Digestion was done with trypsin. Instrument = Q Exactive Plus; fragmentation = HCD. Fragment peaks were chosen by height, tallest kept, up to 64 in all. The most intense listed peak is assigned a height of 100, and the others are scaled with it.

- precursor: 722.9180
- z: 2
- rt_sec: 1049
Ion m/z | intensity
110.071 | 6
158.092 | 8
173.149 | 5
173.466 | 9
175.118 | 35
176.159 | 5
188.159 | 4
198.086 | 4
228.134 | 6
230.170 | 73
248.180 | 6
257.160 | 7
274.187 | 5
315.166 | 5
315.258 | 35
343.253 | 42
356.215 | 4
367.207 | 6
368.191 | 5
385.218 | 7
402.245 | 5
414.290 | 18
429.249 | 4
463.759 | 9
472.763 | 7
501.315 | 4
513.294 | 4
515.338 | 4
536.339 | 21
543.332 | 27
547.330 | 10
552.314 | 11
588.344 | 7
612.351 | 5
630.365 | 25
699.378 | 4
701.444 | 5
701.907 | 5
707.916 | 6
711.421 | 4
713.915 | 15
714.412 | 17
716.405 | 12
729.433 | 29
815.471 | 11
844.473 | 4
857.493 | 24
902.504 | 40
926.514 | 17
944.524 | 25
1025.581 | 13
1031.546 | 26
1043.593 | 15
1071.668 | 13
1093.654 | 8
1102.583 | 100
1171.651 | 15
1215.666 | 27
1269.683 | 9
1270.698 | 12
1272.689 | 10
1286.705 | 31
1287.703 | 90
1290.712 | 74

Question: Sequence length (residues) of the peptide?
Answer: Residues: 11.

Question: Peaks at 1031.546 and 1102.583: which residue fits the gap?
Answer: It works out to 71.037, which fits alanine (A) (residue mass 71.037).

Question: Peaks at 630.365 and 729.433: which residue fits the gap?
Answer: Measured gap 99.068 versus residue mass 99.068: a match to valine (V).

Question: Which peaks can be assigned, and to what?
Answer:
- 158.092: y1-NH3+
- 175.118: y1+
- 228.134: int VQ
- 230.170: tag ion
- 257.160: y2-NH3+
- 274.187: y2+
- 315.166: int SVQ
- 315.258: a1+
- 343.253: b1+
- 385.218: y3-NH3+
- 402.245: y3+
- 414.290: b2+
- 501.315: y4+
- 515.338: a3+
- 543.332: b3+
- 588.344: y5+
- 612.351: b4-H2O+
- 630.365: b4+
- 699.378: y6-NH3+
- 711.421: b5-H2O+
- 713.915: p-H2O++
- 714.412: p-NH3++
- 716.405: y6+
- 729.433: b5+
- 815.471: y7+
- 857.493: b6+
- 902.504: y8+
- 926.514: b7-H2O+
- 944.524: b7+
- 1025.581: b8-H2O+
- 1031.546: y9+
- 1043.593: b8+
- 1102.583: y10+
- 1171.651: b9+

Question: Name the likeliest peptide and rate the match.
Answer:
1. (tmt)-IAESVQSVQVR, high